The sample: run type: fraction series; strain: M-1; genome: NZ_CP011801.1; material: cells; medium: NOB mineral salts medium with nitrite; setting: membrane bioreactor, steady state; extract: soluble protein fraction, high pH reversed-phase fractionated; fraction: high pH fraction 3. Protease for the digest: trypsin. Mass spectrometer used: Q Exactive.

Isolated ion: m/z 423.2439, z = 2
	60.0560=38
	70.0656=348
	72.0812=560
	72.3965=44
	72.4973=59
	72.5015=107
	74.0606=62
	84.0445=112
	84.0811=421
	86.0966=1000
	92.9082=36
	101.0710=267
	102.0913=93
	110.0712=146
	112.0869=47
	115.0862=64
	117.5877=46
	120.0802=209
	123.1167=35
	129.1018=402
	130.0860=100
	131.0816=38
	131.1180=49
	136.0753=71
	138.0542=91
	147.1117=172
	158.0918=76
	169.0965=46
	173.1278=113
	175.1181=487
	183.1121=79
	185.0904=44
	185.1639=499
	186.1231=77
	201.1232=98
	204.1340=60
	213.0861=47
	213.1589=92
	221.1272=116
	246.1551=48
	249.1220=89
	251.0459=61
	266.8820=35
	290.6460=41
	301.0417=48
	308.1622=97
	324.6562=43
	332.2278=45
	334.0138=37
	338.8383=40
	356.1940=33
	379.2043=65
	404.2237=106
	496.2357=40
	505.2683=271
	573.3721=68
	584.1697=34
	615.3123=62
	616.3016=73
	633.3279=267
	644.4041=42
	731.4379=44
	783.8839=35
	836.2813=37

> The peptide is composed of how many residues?
A total of 8 residues.

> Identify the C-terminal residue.
R, that is, arginine.

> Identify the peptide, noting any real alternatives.
VLQTSAAR (prob. 0.98)

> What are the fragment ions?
[(72.0812, "Imm-V"), (74.0606, "Imm-T"), (84.0445, "Imm-Q-NH3"), (86.0966, "Imm-L/I"), (101.0710, "Imm-Q"), (112.0869, "Imm-R-NH3"), (158.0918, "y1-NH3"), (175.1181, "y1"), (185.1639, "a2"), (213.1589, "b2"), (246.1551, "y2"), (308.1622, "y6-H2O++"), (404.2237, "y4"), (505.2683, "y5"), (615.3123, "y6-H2O"), (616.3016, "y6-NH3"), (633.3279, "y6")]

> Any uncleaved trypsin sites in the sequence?
There are none.

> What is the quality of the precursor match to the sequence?
With a calculated m/z of 423.2456, the error comes to -4.0 ppm.

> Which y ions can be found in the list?
y1, y2, y4, y5 and y6.